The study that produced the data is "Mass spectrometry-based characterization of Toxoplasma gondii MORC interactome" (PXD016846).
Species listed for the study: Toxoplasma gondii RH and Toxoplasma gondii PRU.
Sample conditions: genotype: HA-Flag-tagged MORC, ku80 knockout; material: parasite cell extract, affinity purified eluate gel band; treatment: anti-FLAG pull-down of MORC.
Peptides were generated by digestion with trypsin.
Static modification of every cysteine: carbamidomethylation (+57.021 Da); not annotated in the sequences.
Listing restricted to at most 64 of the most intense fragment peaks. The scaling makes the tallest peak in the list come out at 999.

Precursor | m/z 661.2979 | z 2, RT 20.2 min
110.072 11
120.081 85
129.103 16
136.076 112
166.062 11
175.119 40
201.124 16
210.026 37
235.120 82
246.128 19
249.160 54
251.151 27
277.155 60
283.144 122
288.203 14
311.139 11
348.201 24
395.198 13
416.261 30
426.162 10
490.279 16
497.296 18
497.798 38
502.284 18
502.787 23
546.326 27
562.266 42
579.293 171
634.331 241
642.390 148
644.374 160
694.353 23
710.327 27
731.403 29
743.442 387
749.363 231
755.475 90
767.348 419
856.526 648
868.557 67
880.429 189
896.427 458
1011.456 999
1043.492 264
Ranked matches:
#1 FYDFDSQMIR	near certain
Formula: C60H84N14O18S
Calculated mass: 1320.5809 Da
Precursor error: +0.3 ppm
Cleavages seen: 6 of 9
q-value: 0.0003
Taxon: Toxoplasma gondii
Neutral mass: 1320.581 Da
Order taken from the database: F1-Y2, S6-M8
Annotation:
imm F 120.081
imm Y 136.076
y1+ 175.119
a2+ 283.144
y2+ 288.203
b2+ 311.139
b3+ 426.162
y5+ 634.331
y6+ 749.363
y7+ 896.427
y8+ 1011.456